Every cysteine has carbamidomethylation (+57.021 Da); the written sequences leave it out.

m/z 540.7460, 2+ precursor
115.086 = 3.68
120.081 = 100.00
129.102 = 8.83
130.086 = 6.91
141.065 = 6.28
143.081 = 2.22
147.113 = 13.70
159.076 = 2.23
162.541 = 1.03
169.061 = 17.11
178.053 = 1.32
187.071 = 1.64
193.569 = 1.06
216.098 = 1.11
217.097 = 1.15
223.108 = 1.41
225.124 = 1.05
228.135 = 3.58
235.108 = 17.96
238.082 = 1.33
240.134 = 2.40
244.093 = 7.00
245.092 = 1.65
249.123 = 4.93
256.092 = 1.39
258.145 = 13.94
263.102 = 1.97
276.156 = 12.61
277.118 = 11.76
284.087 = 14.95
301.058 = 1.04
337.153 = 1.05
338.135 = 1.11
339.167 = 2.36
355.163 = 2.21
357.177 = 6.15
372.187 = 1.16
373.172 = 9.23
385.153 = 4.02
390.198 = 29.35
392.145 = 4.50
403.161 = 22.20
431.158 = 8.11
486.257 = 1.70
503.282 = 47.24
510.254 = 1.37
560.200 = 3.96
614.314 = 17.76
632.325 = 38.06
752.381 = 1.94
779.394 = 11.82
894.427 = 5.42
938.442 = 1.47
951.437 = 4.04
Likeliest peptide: EGDFELNEK - confident
Molecular formula: C46H69N11O19
Calculated mass: 1079.4771 Da
Error: +0.3 ppm
Intensity explained: 87%
Bonds covered: 8 of 8
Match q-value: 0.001
Observed mass: 1079.477 Da
Residues whose order the peaks leave open: none
Annotation:
mz,ion
120.08,Imm-F
129.10,y1-H2O+
130.09,y1-NH3+
147.11,y1+
159.08,a2+
169.06,b2-H2O+
187.07,b2+
216.10,internal-NE-CO
228.14,internal-LN
235.11,internal-DF-CO
244.09,internal-NE
249.12,internal-FE-CO
258.15,y2-H2O+
263.10,internal-DF
276.16,y2+
277.12,internal-FE
284.09,b3-H2O+
339.17,internal-ELN-H2O
357.18,internal-ELN
372.19,y3-H2O+
373.17,y3-NH3+
390.20,y3+
392.15,internal-DFE
431.16,b4-H2O+
486.26,y4-NH3+
503.28,y4+
560.20,b5-H2O+
614.31,y5-H2O+
632.33,y5+
779.39,y6+
894.43,y7+
951.44,y8+

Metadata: The sample: organism: Medusavirus; material: purified virus particles; extract: whole virion proteins, tryptic digest; genome: AP018495. Proteolytic enzyme: trypsin. Instrument = Q Exactive Plus.